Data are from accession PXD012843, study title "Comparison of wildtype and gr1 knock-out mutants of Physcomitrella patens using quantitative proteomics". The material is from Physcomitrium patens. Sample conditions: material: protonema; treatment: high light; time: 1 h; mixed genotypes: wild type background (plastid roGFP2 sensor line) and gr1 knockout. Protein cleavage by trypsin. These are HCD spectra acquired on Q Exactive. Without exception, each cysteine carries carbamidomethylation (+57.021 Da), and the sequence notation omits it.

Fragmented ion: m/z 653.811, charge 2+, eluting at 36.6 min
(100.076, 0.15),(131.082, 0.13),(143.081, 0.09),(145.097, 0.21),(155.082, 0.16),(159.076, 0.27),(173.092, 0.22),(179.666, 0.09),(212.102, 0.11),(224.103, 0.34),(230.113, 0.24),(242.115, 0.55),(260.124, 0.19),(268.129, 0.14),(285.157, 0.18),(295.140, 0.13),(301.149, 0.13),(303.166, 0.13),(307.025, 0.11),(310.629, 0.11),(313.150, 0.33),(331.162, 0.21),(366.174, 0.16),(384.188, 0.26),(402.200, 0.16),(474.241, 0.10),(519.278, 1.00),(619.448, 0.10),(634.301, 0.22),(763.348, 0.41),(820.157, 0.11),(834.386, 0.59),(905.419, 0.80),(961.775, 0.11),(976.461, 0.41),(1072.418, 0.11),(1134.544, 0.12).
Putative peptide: ATSAAAAEDPTSSK 99%
Mods: none
Molecular formula: C52H87N15O24
Theoretical neutral mass: 1305.6048 Da
Bond coverage: 8 of 13
Protein's organism: Physcomitrium patens
Cleavage: one end was not made by the enzyme
Residues the ladder does not order: A1-T2, P10-K14
Labelled peaks: 131.082 = int(SA-28); 143.081 = int(AA); 145.097 = a(2); 155.082 = b(2)-18; 159.076 = int(SA); 173.092 = b(2); 212.102 = int(SAA-18); 230.113 = int(SAA); 242.115 = b(3)-18; 260.124 = b(3); 285.157 = int(AAAA); 301.149 = int(SAAA); 303.166 = y(3)-18; 313.150 = b(4)-18; 331.162 = b(4); 384.188 = b(5)-18; 402.200 = b(5); 519.278 = y(5); 634.301 = y(6); 763.348 = y(7); 834.386 = y(8); 905.419 = y(9); 976.461 = y(10)